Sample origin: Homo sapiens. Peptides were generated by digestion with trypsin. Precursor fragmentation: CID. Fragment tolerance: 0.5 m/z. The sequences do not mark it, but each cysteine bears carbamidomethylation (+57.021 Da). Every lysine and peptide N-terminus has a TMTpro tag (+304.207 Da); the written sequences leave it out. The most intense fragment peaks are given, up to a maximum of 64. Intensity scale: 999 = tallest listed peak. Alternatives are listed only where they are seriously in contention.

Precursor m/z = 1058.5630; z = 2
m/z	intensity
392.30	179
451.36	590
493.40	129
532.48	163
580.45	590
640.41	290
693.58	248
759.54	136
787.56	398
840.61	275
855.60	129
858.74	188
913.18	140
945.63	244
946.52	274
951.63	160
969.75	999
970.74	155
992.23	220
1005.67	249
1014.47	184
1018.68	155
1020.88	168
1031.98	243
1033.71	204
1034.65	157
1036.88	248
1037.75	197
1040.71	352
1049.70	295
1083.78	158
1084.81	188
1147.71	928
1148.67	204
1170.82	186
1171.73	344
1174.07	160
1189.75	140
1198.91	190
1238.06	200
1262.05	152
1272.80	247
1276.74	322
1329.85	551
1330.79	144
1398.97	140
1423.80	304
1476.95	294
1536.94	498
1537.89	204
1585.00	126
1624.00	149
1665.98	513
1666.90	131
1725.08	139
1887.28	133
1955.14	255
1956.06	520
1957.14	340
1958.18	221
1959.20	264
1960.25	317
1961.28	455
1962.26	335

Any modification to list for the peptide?
No, there is none to report.

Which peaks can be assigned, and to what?
451.36 -> y1 +K, 580.45 -> y2 +E, 693.58 -> y3 +I, 840.61 -> y4 +F, 969.75 -> y5 +E, 1084.81 -> y6 +D, 1171.73 -> y7 +S, 1272.80 -> y8 +T, 1329.85 -> y9 +G, 1476.95 -> y10 +F, 1624.00 -> y11 +F, 1725.08 -> y12 +T, 392.30 -> b1 +S, 493.40 -> b2 +T, 640.41 -> b3 +F, 787.56 -> b4 +F, 945.63 -> b6 +GT, 1147.71 -> b8 +SD, 1276.74 -> b9 +E, 1423.80 -> b10 +F, 1536.94 -> b11 +I, 1665.98 -> b12 +E, 951.63 -> y5-H2O, 759.54 -> a4, 1049.70 -> prec-H2O^2, 970.74 -> y5+i, 1148.67 -> b8+i, 1330.79 -> y9+i, 1537.89 -> b11+i, 1666.90 -> b12+i

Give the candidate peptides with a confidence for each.
STFFGTSDEFIEK
Assignment confidence: high